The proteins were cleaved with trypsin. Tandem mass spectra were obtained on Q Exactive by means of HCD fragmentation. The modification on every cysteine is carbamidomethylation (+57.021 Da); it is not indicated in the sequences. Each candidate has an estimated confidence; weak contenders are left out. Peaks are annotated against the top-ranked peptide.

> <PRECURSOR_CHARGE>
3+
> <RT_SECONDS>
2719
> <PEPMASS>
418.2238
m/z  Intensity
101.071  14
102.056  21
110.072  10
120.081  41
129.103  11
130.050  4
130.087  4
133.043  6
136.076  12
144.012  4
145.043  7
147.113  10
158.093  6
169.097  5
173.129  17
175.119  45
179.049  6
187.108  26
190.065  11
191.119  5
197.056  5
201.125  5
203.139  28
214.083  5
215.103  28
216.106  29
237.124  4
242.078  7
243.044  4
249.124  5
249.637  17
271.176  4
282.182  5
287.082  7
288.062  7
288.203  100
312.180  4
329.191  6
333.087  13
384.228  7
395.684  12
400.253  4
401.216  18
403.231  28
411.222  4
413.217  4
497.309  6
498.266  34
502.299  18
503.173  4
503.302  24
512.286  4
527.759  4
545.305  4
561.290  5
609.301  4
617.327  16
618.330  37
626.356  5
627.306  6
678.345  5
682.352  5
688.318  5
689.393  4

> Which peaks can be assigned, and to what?
175.12 = y1 +R, 401.22 = y3 +PE, 498.27 = y4 +P, 249.64 = y4²⁺, 627.31 = y5 +E, 384.23 = b4, 497.31 = b5 +L, 626.36 = b6 +E, 158.09 = y1-NH3, 609.30 = y5-H2O, 102.06 = imm. E

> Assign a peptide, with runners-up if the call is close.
{"KSPALEEPPER": 0.99}

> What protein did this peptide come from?
Regulator of chromosome condensation (RCC1, A0A8V0Z0C9, Gallus gallus), residues 9 to 19.

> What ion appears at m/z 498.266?
It is y4 at m/z 498.266: the last 4 residues (PPER), charge 1+.

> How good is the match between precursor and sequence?
A theoretical m/z of 418.2226 puts the error at +2.9 ppm.